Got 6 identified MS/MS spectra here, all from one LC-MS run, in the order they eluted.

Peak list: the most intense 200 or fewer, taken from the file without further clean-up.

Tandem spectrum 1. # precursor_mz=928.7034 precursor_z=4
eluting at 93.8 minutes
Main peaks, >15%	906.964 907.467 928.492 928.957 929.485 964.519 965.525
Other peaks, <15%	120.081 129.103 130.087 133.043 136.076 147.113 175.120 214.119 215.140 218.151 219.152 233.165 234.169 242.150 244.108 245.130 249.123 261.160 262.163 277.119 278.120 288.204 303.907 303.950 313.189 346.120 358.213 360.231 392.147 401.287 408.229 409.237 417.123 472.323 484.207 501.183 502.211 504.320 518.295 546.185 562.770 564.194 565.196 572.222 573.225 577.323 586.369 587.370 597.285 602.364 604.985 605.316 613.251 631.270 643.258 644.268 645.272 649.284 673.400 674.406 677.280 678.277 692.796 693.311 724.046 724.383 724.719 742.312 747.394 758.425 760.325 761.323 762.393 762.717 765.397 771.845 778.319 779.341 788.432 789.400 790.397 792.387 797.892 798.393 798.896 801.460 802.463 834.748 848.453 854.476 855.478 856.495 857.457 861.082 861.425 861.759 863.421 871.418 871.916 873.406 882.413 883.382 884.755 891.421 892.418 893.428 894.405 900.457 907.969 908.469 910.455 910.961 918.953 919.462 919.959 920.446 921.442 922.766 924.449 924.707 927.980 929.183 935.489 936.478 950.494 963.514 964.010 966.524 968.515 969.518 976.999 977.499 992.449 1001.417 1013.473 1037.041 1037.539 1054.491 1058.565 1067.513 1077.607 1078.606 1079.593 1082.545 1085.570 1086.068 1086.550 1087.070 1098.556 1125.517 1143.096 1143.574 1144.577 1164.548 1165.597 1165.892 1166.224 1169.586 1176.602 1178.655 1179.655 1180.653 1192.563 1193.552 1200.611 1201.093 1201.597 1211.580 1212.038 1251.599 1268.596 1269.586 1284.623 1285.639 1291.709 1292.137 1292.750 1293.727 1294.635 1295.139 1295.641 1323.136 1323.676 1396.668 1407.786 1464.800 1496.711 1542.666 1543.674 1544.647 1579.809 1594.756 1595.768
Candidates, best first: {"ANC[+57.0215]PHIVQFGSTDDPFLPWKEQQEVADRLDAK": "90%"}
Formula: C164H247N45O52S; Precursor error: +1.5 ppm; Source protein: Serine hydrolase RBBP9 (Rbbp9, O88851); Organism: Mus musculus; Measured neutral mass: 3710.784 Da; Order not fixed by the main ion series: A1-C3, P4-I6, P18-W19, K20-Q22, Q23-V25, A26-D27, R28-D30
Peaks accounted for:
y1 147.11
y2 218.15
y5 602.36
y7 788.43
y13(2+) 765.40
y15(2+) 906.96
y15(3+) 604.99
y16(2+) 963.51
y17(2+) 1037.04
y18(2+) 1085.57
y18(3+) 724.05
y19(2+) 1143.10
y19(3+) 762.39
y20(2+) 1200.61
y22(2+) 1294.64
y22(3+) 863.42
y23(2+) 1323.14
y24(2+) 1396.67
b3 346.12
b6 693.31
b7 792.39
b8 920.45
b9 1067.51
b10(2+) 562.77
b11 1211.58
b14 1542.67
b14(2+) 771.85
b22(2+) 1284.62
y1-H2O 129.10
y1-NH3 130.09
b11-H2O 1193.55
b11-H2O(2+) 597.29
prec-NH3(4+) 924.45
internal PFL 358.21
Imm-F 120.08
Imm-C(cam) 133.04
y2 M+1 219.15
y15(3+) M+1 605.32
y18(3+) M+1 724.38
y18(3+) M+2 724.72
y15(2+) M+1 907.47
y15(2+) M+2 907.97
y15(2+) M+3 908.47
b8 M+1 921.44
prec-NH3(4+) M+1 924.71
y16(2+) M+1 964.01
y17(2+) M+1 1037.54
y18(2+) M+1 1086.07
y22(2+) M+1 1295.14
y22(2+) M+2 1295.64
b14 M+1 1543.67
Probable co-eluting peptide: FEDGDLTLYQSNAILR, 2+, precursor 927.97. Ions: y1 175.12, b2 277.12, y2 288.20, b3 392.15, y3 401.29, y4 472.32, b5 564.19, y5 586.37, y6 673.40, b6 677.28, y7 801.46, y8 964.52, y9 1077.61, y10 1178.66

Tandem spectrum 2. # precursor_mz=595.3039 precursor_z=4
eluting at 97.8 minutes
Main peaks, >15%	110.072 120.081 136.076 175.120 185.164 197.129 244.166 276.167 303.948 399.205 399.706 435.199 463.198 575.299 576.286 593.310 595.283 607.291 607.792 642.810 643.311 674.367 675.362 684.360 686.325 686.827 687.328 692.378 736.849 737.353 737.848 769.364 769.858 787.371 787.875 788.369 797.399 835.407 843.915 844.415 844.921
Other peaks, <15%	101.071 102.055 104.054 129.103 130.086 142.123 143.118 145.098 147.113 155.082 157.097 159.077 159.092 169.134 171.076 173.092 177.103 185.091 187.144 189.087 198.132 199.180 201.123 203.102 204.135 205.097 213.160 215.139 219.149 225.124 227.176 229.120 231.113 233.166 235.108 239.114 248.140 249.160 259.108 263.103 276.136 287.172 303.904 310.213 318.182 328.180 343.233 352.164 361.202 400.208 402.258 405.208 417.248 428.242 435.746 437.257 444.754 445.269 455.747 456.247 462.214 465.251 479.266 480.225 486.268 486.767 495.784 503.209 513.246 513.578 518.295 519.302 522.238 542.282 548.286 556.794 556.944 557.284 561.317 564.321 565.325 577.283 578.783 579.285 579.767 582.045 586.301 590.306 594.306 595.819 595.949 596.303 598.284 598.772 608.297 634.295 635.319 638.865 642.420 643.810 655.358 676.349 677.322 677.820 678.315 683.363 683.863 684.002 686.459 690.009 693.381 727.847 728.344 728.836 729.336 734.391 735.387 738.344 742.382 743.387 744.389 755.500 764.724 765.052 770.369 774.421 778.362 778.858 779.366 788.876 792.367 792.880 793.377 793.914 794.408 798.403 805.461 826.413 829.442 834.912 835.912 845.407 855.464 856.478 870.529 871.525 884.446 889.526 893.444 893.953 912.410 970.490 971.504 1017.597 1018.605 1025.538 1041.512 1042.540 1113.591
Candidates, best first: {"QFGFIVLTTSAGIMDHEEARR": "99%"}
Formula: C104H164N30O32S; Precursor error: +0.7 ppm; Source protein: Small ribosomal subunit protein uS8 (Rps15a, P62245); Organism: Mus musculus; Measured neutral mass: 2377.186 Da; Order not fixed by the main ion series: Q1-F2, G3-F4, M14-D15, H16-E18, A19-R20
Peaks accounted for:
y1 175.12
y3 402.26
y6 797.40
y6(2+) 399.21
y8(2+) 522.24
y9(2+) 578.78
y10(2+) 607.29
y11(2+) 642.81
y12(2+) 686.33
y13(2+) 736.85
y14(2+) 787.37
y15(2+) 843.92
y16(2+) 893.44
b2 276.14
b4 480.23
b5 593.31
b6 692.38
b7 805.46
y10-H2O(2+) 598.28
y10-NH3(2+) 598.77
y11-NH3(2+) 634.30
y12-H2O(2+) 677.32
y13-H2O(2+) 727.85
y13-NH3(2+) 728.34
y14-H2O(2+) 778.36
y14-NH3(2+) 778.86
y15-H2O(2+) 834.91
y15-NH3(2+) 835.41
y16-H2O(2+) 884.45
b2-NH3 259.11
b4-H2O 462.21
b4-NH3 463.20
b5-H2O 575.30
b5-NH3 576.29
b6-H2O 674.37
a1 101.07
a2 248.14
internal SA 159.08
internal TS-H2O 171.08
internal FG-CO 177.10
internal TT-H2O 185.09
internal IV-CO 185.16
internal LT-CO 187.14
internal TS 189.09
internal LT-H2O 197.13
internal TT 203.10
internal FG 205.10
internal IV 213.16
internal LT 215.14
internal GFI 318.18
internal FGF 352.16
internal GFIV 417.25
internal FGFI 465.25
Imm-E 102.06
Imm-M 104.05
Imm-H 110.07
Imm-F 120.08
internal LT-H2O M+1 198.13
y6(2+) M+1 399.71
y6(2+) M+2 400.21
y9(2+) M+1 579.29
y10(2+) M+1 607.79
y10(2+) M+2 608.30
y11(2+) M+1 643.31
y11(2+) M+2 643.81
y12-H2O(2+) M+1 677.82
y12(2+) M+1 686.83
y12(2+) M+2 687.33
b6 M+1 693.38
y13(2+) M+1 737.35
y13(2+) M+2 737.85
y13(2+) M+3 738.34
y14-NH3(2+) M+1 779.37
y14(2+) M+1 787.88
y6 M+1 798.40
y15-NH3(2+) M+1 835.91
y15(2+) M+1 844.42
y15(2+) M+2 844.92
y16(2+) M+1 893.95
Probable co-eluting peptide: ATFDISLVVPK, 2+, precursor 595.35. Ions: y1 147.11, b2 173.09, y2 244.17, y3 343.23, y6 642.42, y7 755.50, y8 870.53, y9 1017.60

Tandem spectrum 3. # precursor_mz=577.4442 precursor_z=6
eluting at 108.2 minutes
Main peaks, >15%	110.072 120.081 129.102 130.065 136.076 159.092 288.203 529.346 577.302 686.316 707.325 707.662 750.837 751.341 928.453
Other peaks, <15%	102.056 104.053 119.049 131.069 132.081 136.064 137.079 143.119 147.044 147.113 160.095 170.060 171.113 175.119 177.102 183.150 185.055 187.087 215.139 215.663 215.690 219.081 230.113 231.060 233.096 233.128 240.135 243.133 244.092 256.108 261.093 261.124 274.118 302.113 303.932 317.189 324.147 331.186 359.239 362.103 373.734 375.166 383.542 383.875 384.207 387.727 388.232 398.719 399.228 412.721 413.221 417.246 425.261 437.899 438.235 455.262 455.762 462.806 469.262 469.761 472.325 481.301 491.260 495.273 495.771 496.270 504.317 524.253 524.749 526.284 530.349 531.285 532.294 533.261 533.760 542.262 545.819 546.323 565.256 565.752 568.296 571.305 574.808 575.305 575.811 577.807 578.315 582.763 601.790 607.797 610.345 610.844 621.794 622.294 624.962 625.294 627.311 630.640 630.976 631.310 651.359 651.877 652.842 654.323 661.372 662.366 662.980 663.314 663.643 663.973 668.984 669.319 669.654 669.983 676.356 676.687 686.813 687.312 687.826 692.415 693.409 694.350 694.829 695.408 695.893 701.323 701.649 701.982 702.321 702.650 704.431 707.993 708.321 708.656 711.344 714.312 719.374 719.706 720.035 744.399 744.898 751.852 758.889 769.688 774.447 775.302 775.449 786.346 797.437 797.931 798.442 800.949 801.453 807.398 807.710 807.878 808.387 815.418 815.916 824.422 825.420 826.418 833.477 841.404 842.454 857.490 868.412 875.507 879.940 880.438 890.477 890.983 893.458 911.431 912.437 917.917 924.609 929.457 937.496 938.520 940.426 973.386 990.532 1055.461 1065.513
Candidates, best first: {"YPIEHGIITNWDDM[+15.9949]EKIWHHSFYNELR": "90%"}
Formula: C159H223N41O45S; Precursor error: +2.1 ppm; Measured neutral mass: 3458.622 Da; Order not fixed by the main ion series: Y1-P2, I3-M14, K16-I17, S21-F22
Peaks accounted for:
y1 175.12
y2 288.20
y3 417.25
y4 531.29
y5 694.35
y7 928.45
y8 1065.51
y8(2+) 533.26
y9(2+) 601.79
y10(2+) 694.83
y12(2+) 815.42
y13(2+) 879.94
b2 261.12
y7-NH3 911.43
y8-H2O(2+) 524.25
y8-NH3(2+) 524.75
y10-NH3(2+) 686.32
b5-H2O 622.29
b11-NH3(2+) 654.32
b12-H2O(2+) 711.34
a2 233.13
Imm-E 102.06
Imm-M 104.05
Imm-H 110.07
Imm-F 120.08
Imm-Y 136.08
Imm-W 159.09
Imm-Y M+1 137.08
Imm-W M+1 160.10
y4 M+1 532.29
y8(2+) M+1 533.76
y10-NH3(2+) M+1 686.81
y10-NH3(2+) M+2 687.31
y12(2+) M+1 815.92
y13(2+) M+1 880.44
y7-NH3 M+1 912.44
y7 M+1 929.46

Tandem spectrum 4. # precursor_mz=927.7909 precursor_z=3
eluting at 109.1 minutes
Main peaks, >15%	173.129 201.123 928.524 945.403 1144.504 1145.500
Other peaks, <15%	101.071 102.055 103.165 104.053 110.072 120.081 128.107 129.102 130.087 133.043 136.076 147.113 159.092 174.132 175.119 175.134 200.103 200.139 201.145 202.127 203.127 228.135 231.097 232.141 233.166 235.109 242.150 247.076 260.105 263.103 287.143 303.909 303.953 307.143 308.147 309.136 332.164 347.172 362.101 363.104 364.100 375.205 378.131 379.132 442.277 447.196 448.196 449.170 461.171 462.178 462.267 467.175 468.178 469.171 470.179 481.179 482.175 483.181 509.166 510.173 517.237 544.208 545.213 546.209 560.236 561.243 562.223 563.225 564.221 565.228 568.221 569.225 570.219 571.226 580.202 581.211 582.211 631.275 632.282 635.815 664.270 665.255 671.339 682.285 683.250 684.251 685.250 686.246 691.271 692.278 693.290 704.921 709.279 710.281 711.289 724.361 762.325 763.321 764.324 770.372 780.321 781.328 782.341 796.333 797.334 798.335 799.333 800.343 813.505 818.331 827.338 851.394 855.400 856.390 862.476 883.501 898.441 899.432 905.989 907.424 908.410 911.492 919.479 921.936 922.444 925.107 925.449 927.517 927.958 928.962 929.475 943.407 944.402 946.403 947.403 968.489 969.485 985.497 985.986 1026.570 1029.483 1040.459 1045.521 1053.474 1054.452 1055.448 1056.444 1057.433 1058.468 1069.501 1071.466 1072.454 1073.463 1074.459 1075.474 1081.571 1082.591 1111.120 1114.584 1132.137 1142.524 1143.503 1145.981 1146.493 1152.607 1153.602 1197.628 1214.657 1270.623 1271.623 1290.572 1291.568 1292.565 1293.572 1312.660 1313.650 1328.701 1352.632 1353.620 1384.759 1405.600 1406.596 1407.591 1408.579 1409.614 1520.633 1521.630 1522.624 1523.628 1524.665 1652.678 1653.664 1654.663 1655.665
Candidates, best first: {"FGGLRDGYYIQAQC[+57.0215]AIIMFDVTSR": "90%"}
Formula: C124H189N33O36S2; Precursor error: +3.4 ppm; Measured neutral mass: 2780.351 Da; Order not fixed by the main ion series: F1-L4, R5-Y9, I10-Q11, F19-D20, V21-S23
Peaks accounted for:
y1 175.12
y4 462.27
y6 724.36
y7 855.40
y8 968.49
y9 1081.57
y10 1152.61
y11 1312.66
b4 375.21
b9 1029.48
b11 1270.62
b11(2+) 635.82
b12(2+) 671.34
b16-H2O(2+) 898.44
Imm-Q 101.07
Imm-M 104.05
Imm-F 120.08
Imm-C(cam) 133.04
Imm-Y 136.08
y8 M+1 969.49
y10 M+1 1153.60
b11 M+1 1271.62

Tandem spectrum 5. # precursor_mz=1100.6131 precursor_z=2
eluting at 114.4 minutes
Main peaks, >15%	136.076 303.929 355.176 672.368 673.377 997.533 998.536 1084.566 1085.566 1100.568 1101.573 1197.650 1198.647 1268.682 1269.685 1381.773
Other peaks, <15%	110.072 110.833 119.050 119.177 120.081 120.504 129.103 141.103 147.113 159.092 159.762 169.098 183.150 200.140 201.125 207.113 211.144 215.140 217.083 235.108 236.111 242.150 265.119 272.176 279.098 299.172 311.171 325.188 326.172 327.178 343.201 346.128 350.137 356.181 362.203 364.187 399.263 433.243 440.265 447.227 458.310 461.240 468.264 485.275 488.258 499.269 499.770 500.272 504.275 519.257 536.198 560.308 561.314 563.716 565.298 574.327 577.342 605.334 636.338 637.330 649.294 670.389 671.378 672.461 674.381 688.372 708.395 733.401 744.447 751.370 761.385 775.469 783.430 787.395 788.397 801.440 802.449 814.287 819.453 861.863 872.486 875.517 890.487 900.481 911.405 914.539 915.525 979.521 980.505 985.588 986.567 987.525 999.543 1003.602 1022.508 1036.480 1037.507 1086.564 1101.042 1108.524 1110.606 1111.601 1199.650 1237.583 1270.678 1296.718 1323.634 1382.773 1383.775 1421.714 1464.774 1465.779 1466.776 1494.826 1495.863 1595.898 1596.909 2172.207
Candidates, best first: {"LQTYVTLLALPSTEPDGLLR": "99%"}
Formula: C100H166N24O31; Precursor error: -1.6 ppm; Source protein: Protein phosphatase 1 regulatory subunit 21 (Ppp1r21, Q3TDD9); Organism: Mus musculus; Measured neutral mass: 2199.212 Da; Order not fixed by the main ion series: L1-Q2, Y4-V5, T13-E14, P15-D16, G17-R20
Peaks accounted for:
y4 458.31
y6 670.39
y8 900.48
y9 987.53
y10 1084.57
y11 1197.65
y12 1268.68
y13 1381.77
y14 1494.83
y15 1595.90
b2 242.15
b3 343.20
b5 605.33
b7 819.45
b9 1003.60
b3-H2O 325.19
b3-NH3 326.17
b4-H2O 488.26
b6-H2O 688.37
b7-H2O 801.44
b8-H2O 914.54
b8-NH3 915.53
b9-H2O 985.59
b9-NH3 986.57
internal LP-CO 183.15
internal VT 201.13
internal LP 211.14
internal TL 215.14
internal TY 265.12
internal TYV 364.19
internal TLLA 399.26
Imm-Y 136.08
b3-NH3 M+1 327.18
b7-H2O M+1 802.45
y10 M+1 1085.57
y10 M+2 1086.56
y11 M+1 1198.65
y11 M+2 1199.65
y12 M+1 1269.69
y12 M+2 1270.68
y13 M+1 1382.77
y13 M+2 1383.78
y15 M+1 1596.91

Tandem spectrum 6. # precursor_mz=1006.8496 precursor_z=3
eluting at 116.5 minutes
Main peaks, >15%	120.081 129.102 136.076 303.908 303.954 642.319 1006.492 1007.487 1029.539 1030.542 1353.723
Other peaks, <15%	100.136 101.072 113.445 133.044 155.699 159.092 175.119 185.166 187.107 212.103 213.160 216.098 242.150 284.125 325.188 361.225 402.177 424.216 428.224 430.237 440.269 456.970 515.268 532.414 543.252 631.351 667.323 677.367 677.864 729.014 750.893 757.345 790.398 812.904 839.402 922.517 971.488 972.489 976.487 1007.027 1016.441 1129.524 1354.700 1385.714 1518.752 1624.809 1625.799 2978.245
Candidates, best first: {"SQWLSEKFNLGLDFPNLPYLIDGSHK": "90%"}
Formula: C141H208N34O40; Precursor error: -0.6 ppm; Source protein: Glutathione S-transferase Mu 3 (Gstm3, P19639); Organism: Mus musculus; Measured neutral mass: 3017.527 Da; Order not fixed by the main ion series: S1-Q2, S5-D13, P15-L17, P18-I21, G23-K26
Peaks accounted for:
y4 428.22
y5 543.25
y9 1029.54
y12 1353.72
y12(2+) 677.37
y13(2+) 750.89
b2 216.10
b3 402.18
b4 515.27
b13 1518.75
y1-H2O 129.10
b12-H2O 1385.71
internal PNL 325.19
Imm-Q 101.07
Imm-F 120.08
Imm-Y 136.08
Imm-W 159.09
y12(2+) M+1 677.86
y9 M+1 1030.54

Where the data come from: The sample was taken from Mus musculus. MTBE/MeOH/NH4Cl extraction; protein pellet lysed in urea, reduced, alkylated, trypsin digested, C18 desalted; nanoLC Q Exactive HF-X, DDA, positive mode. The sample: genotype: wild type; health: healthy. The digestion used trypsin. Recorded with HCD fragmentation (instrument: Q Exactive HF-X).